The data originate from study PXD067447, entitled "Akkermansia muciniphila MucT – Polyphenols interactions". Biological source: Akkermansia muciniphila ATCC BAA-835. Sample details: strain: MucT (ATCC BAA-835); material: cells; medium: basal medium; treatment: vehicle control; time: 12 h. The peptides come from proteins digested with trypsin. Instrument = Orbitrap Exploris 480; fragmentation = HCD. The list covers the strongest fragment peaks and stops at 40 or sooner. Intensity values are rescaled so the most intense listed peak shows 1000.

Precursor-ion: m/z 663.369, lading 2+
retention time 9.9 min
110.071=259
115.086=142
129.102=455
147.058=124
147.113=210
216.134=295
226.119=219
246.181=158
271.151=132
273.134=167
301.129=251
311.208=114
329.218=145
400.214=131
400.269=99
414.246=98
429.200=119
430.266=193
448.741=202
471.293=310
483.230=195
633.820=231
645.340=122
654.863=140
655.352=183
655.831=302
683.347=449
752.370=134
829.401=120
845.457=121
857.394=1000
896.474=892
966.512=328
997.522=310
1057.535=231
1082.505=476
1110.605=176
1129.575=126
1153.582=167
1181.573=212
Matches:
* SKITPHFDRPK	secure
Modified residues: none | Chemical formula: C60H96N18O16 | Theoretical neutral mass: 1324.7252 Da | Intensity explained: 38% | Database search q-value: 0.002 | Precursor neutral mass: 1324.723 Da
Peaks accounted for:
- 110.071: immonium H
- 129.102: y1-H2O
- 147.113: y1
- 216.134: b2
- 311.208: b3-H2O
- 329.218: b3
- 400.214: y6²⁺
- 400.269: y3
- 430.266: b4
- 448.741: y7²⁺
- 645.340: y5-NH3
- 654.863: prec-NH3²⁺
- 896.474: y7
- 997.522: y8
- 1110.605: y9